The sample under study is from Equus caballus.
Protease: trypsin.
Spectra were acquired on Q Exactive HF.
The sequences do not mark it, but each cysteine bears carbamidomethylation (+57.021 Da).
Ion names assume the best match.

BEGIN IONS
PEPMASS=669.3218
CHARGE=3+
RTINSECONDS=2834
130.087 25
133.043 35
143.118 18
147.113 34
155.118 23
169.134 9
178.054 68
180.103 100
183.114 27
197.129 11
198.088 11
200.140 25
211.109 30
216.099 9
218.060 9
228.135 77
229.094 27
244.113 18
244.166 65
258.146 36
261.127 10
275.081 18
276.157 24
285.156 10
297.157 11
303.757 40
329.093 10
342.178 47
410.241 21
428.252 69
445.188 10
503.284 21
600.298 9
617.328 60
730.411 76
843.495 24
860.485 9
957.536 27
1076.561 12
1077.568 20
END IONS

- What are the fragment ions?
  147.113  y(1) +K
276.157  y(2) +E
503.284  y(4) +NI
617.328  y(5) +N
730.411  y(6) +L
843.495  y(7) +L
957.536  y(8) +N
228.135  b(2) +VQ
285.156  b(3) +G
445.188  b(4) +C
130.087  y(1)-NH3
258.146  y(2)-H2O
600.298  y(5)-NH3
211.109  b(2)-NH3
200.140  a(2)
198.088  int. SQ-H2O
216.099  int. SQ
218.060  int. GC
229.094  int. NN
275.081  int. CN
342.178  int. LNN
133.043  C(cam) immonium

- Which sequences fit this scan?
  {"VQGCTSQAGCNLLNNIEK": "99%"}

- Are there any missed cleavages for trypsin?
  Missed sites: 0.

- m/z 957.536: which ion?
  The peak at m/z 957.536 belongs to y(8), i.e. the last 8 residues (NLLNNIEK), charge 1+.

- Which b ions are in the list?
  b2, b3 and b4.

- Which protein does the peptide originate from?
  UPAR/Ly6 domain-containing protein (A0A9L0SQH8), residues 87 to 104 (other genes whose proteins hold it: 2).